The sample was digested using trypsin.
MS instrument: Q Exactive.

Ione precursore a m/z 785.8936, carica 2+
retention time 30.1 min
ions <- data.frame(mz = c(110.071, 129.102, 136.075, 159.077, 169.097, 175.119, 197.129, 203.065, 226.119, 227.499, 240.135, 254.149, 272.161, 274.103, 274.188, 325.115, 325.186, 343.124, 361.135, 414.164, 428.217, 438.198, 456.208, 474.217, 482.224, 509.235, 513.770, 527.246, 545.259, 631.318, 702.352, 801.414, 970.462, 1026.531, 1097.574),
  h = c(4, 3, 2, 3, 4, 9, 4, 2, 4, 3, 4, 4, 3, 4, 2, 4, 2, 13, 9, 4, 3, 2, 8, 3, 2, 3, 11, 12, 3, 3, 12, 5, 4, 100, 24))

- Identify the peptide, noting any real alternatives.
    SDGTLAPQVAQEQAR - very high

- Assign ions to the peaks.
  159.08 → internal-GT
169.10 → internal-AP
175.12 → y1
203.07 → b2
226.12 → internal-PQ
254.15 → internal-GTL-H2O
272.16 → internal-GTL
274.10 → internal-DGT
325.19 → internal-PQV
343.12 → b4-H2O
361.14 → b4
456.21 → b5-H2O
474.22 → b5
513.77 → y9(2+)
527.25 → b6-H2O
545.26 → b6
631.32 → y5
702.35 → y6
801.41 → y7
1026.53 → y9
1097.57 → y10

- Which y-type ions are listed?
  y1, y5, y6, y7, y9 and y10.

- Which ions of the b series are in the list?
  b2, b4, b5 and b6.

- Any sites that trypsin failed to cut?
  The peptide contains none.